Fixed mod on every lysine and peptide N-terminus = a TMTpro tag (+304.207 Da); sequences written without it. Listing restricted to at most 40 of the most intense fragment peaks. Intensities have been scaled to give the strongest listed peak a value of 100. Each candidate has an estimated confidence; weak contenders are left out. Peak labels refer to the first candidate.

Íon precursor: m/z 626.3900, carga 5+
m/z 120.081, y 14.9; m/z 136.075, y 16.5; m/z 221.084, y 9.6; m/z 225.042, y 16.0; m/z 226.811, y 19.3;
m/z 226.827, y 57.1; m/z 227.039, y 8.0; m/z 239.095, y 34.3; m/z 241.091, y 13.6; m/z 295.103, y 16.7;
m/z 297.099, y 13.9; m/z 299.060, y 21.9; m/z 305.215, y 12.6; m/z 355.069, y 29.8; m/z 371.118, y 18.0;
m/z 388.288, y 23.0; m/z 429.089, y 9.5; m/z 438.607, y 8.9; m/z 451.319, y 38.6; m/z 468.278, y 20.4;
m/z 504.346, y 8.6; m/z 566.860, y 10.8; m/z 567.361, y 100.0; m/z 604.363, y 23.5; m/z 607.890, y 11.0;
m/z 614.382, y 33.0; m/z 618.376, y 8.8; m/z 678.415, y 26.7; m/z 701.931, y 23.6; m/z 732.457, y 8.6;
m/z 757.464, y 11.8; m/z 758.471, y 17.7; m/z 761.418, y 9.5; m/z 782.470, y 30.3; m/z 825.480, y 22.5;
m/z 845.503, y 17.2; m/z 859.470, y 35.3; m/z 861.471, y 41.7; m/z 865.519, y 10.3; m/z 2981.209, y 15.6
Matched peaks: 451.319 [y1 +K], 614.382 [y2 +Y], 782.470 [y4 +PA], 607.890 [y5^2 +K], 757.464 [y8^2 +DLA], 604.363 [b3 +LAD], 567.361 [b5^2 +PK], 701.931 [b8^2 +PTA], 758.471 [b9^2 +L], 865.519 [b11^2 +VD], 732.457 [DLAK internal], 136.075 [imm(Y)], 305.215 [whole tag]
First choice: LADPKPTALVDLAKPAYK
Reliability: 99%
Other candidates: n/a
Mass error: -0.9 ppm
Explained intensity: 39%
Protein: Putative lipoprotein (Bd0296, Q6MR05)
Location: 1038-1055
Protein's organism: Bdellovibrio bacteriovorus
Measured neutral mass: 3126.914 Da
Stretches of unproven order: L1-D3, P4-K5, P6-A8, L12-A13, P15-A16

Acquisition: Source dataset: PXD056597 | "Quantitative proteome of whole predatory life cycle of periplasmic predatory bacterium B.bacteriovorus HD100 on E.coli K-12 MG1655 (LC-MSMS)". The origin of the sample is Bdellovibrio bacteriovorus HD100. Sample conditions: strain: HD100 and K-12 MG1655; material: cell pellet; genotype: wild type; medium: Ca/HEPES buffer. Proteolysis: trypsin. MS used: Orbitrap Fusion Lumos.